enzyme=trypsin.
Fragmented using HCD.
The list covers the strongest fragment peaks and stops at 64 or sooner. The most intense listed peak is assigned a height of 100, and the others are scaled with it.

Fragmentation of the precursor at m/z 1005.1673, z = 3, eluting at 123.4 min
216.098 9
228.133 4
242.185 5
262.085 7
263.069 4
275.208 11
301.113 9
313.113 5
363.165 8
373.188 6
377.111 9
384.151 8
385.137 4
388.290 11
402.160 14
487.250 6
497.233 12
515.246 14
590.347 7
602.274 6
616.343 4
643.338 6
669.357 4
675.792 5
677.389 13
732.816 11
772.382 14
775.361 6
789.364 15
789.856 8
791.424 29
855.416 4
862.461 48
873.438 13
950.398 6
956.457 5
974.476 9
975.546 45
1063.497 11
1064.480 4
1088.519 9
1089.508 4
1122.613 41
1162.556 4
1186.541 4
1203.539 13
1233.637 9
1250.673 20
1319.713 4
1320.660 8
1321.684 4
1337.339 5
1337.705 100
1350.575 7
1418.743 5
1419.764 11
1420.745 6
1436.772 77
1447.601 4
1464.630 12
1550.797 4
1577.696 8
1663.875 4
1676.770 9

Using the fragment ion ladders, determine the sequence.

A precursor at m/z 1005.1673 with charge 3+ means a neutral mass of 3012.480 Da.

Beginning at water plus a proton (19.018), read the y ions from the C-terminus:
y2 275.208: +256.190 = a mass that would fit K + K
y3 388.290: +113.082 = L/I
y5 590.347: +202.057 = a gap that may be D + S (this step gives no order)
y6 677.389: +87.042 = S
y7 791.424: +114.035 = N
y8 862.461: +71.037 = A
y9 975.546: +113.085 = L/I
y10 1122.613: +147.067 = F
y11 1250.673: +128.060 = Q
y12 1337.705: +87.032 = S
y13 1436.772: +99.067 = V
Difference between MH+ and the last y ion: 1576.72 = a gap, left open

Reading the b ions from the N-terminus, with a proton (1.007) as the start:
b? 301.113: +300.106 = a gap that may be H + Y, or N + W (this step gives no order)
b? 402.160: +101.047 = T
b? 515.246: +113.086 = L/I
b? 643.338: +128.092 = K
b? 772.382: +129.044 = E
b? 873.438: +101.056 = T
b? 974.476: +101.038 = T
b? 1088.519: +114.043 = N
b? 1203.539: +115.020 = D
b? 1350.575: +147.036 = M(+15.99)
b? 1464.630: +114.055 = N
b? 1577.696: +113.066 = L/I
b? 1676.770: +99.074 = V

Reading, N- to C-terminus: [300.106 Da]TLKETTNDM(ox)NLVSQFLANS[202.057 Da]L[256.190 Da] (unresolved stretches are given as masses). Leu and Ile weigh the same, so both are written L.

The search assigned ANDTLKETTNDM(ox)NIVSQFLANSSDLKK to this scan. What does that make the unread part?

Gap 300.106 -> AND (300.107)
Gap 202.057 -> SD (202.059)
Gap 256.190 -> KK (256.190)
Calculated mass 3012.471 Da; observed 3012.480 Da.

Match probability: 99%
Annotated peaks: 216.098 TN internal; 228.133 NI internal; 242.185 LK internal; 262.085 M(ox)N internal; 263.069 DM(ox) internal; 275.208 y2; 301.113 b3; 363.165 SQF internal; 377.111 NDM(ox) internal; 384.151 b4-H2O; 385.137 b4-NH3; 388.290 y3; 402.160 b4; 487.250 a5; 497.233 b5-H2O; 515.246 b5; 590.347 y5; 602.274 b11^2+; 643.338 b6; 669.357 y12^2+; 675.792 b12^2+; 677.389 y6; 732.816 b13^2+; 772.382 b7; 789.364 b14^2+; 791.424 y7; 855.416 b8-H2O; 862.461 y8; 873.438 b8; 956.457 b9-H2O; 974.476 b9; 975.546 y9; 1088.519 b10; 1122.613 y10; 1203.539 b11; 1233.637 y11-NH3; 1250.673 y11; 1319.713 y12-H2O; 1320.660 y12-NH3; 1337.705 y12; 1350.575 b12; 1418.743 y13-H2O; 1419.764 y13-NH3; 1436.772 y13; 1447.601 b13-NH3; 1464.630 b13; 1577.696 b14; 1663.875 y15; 1676.770 b15